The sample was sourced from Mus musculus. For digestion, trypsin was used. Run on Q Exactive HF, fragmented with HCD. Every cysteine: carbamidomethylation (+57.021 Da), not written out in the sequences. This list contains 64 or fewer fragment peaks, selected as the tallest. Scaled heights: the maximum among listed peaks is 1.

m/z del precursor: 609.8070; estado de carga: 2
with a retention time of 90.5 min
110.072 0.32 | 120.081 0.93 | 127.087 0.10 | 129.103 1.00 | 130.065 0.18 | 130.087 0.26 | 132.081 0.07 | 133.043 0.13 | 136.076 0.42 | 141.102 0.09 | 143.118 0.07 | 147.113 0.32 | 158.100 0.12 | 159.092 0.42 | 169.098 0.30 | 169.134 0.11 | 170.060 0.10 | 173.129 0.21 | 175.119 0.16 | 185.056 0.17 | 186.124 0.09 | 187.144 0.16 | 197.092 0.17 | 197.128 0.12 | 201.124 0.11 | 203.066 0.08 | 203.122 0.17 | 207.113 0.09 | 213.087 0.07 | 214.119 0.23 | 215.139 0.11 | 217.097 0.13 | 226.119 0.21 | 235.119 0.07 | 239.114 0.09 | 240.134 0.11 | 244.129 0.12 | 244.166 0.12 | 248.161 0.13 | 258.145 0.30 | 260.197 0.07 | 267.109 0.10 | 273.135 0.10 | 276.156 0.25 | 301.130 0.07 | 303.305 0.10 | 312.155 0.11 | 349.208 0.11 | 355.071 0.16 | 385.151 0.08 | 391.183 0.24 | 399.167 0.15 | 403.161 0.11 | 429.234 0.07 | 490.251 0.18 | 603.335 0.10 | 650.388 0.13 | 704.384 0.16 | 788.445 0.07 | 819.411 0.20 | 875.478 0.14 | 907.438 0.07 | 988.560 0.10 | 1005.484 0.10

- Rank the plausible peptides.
  VNWDTLVDEK - 99%

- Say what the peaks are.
  129.103: y1-H2O, 130.087: y1-NH3, 147.113: y1, 159.092: W immonium, 186.124: a2, 197.092: b2-NH3, 214.119: b2, 258.145: y2-H2O, 276.156: y2, 385.151: int WDT-H2O, 391.183: y3, 403.161: int WDT, 429.234: int DTLV, 490.251: y4, 603.335: y5, 704.384: y6, 819.411: y7, 1005.484: y8

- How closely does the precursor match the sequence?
  Compared with the calculated m/z (609.8037), the error amounts to +5.4 ppm.

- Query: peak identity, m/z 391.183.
  m/z 391.183: y3, the last 3 residues (DEK), charge 1+.